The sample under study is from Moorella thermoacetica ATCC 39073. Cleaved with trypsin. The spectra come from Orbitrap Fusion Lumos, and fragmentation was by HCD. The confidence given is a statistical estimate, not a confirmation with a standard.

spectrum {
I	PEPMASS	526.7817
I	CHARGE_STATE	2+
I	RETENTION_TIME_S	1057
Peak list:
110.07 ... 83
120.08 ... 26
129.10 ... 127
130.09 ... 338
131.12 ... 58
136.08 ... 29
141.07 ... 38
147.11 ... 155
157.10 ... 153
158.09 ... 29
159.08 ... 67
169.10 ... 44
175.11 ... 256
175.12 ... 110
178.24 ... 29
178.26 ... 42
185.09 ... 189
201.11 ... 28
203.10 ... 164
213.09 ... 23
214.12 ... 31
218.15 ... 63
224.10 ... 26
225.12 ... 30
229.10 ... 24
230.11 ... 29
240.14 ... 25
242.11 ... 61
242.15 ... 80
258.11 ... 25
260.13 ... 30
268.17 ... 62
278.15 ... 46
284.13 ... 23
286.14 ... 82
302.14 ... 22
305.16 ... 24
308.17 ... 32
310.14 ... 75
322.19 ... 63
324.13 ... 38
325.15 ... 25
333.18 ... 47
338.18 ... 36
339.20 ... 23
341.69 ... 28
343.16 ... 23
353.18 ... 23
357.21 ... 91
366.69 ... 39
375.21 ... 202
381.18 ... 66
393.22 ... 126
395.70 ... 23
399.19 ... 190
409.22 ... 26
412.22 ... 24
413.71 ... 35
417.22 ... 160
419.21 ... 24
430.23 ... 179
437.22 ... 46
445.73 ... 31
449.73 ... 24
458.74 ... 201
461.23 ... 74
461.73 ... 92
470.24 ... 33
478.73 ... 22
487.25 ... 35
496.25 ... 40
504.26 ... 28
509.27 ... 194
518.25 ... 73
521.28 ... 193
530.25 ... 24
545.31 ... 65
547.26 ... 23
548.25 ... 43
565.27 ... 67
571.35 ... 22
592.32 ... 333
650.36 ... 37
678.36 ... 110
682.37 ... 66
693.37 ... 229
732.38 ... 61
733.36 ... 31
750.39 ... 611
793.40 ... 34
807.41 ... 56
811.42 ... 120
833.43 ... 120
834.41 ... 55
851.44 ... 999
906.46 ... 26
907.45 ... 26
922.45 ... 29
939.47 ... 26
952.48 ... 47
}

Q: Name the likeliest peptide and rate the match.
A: {"IQEHGLPMK": "99%"}

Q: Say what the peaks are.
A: y1 = 147.11; y2 = 278.15; y3 = 375.21; y5 = 545.31; y6 = 682.37; y6++ = 341.69; y7 = 811.42; y8 = 939.47; y8++ = 470.24; b2 = 242.15; b5 = 565.27; b6 = 678.36; b8 = 906.46; y1-H2O = 129.10; y1-NH3 = 130.09; y6-NH3++ = 333.18; y7-H2O = 793.40; y8-NH3 = 922.45; y8-H2O++ = 461.23; y8-NH3++ = 461.73; b2-NH3 = 225.12; b3-H2O = 353.18; b5-H2O = 547.26; b5-NH3 = 548.25; a6 = 650.36; int. GLP = 268.17; int. HGL = 308.17; int. EHG = 324.13; int. EHGL = 437.22; imm H = 110.07
Likely co-fragmented peptide: TTTGTAQAFR, 2+, precursor 527.27. Ions: y1 = 175.12; b2 = 203.10; y2 = 322.19; y3 = 393.22; y4 = 521.28; y5 = 592.32; y6 = 693.37; y7 = 750.39; y8 = 851.44; y9 = 952.48